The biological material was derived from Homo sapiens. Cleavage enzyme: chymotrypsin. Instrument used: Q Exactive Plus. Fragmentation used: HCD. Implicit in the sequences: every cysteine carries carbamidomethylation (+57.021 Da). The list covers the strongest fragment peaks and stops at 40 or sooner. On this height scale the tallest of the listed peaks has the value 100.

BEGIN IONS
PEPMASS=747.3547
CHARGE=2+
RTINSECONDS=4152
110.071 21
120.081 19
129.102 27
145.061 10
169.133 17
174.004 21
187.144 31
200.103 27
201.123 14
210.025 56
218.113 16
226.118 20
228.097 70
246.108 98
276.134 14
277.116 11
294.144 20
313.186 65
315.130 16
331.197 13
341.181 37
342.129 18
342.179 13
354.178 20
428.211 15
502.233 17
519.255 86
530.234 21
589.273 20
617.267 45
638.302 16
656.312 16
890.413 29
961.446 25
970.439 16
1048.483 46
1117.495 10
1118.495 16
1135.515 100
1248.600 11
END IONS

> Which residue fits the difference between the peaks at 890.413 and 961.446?
Delta = 71.033; match: alanine (A) (residue mass 71.037).

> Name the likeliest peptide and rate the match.
* SGTISSASFHPQQF: 0.99

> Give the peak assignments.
{"110.071": "immonium H", "120.081": "immonium F", "145.061": "b2", "201.123": "int IS", "218.113": "a3", "226.118": "int PQ", "228.097": "b3-H2O", "246.108": "b3", "276.134": "y2-H2O", "277.116": "y2-NH3", "294.144": "y2", "341.181": "b4-H2O", "354.178": "int PQQ", "428.211": "b5-H2O", "502.233": "y4-NH3", "519.255": "y4", "656.312": "y5", "890.413": "y7", "961.446": "y8", "1048.483": "y9", "1117.495": "y10-H2O", "1118.495": "y10-NH3", "1135.515": "y10", "1248.600": "y11"}

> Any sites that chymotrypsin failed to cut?
No cut occurred after F9, so the count is 1.

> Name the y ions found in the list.
y2, y4, y5, y7, y8, y9, y10 and y11.

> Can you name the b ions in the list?
b2 and b3.

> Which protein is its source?
Phytanoyl-CoA dioxygenase, peroxisomal (PHYH, O14832), residues 31 to 44.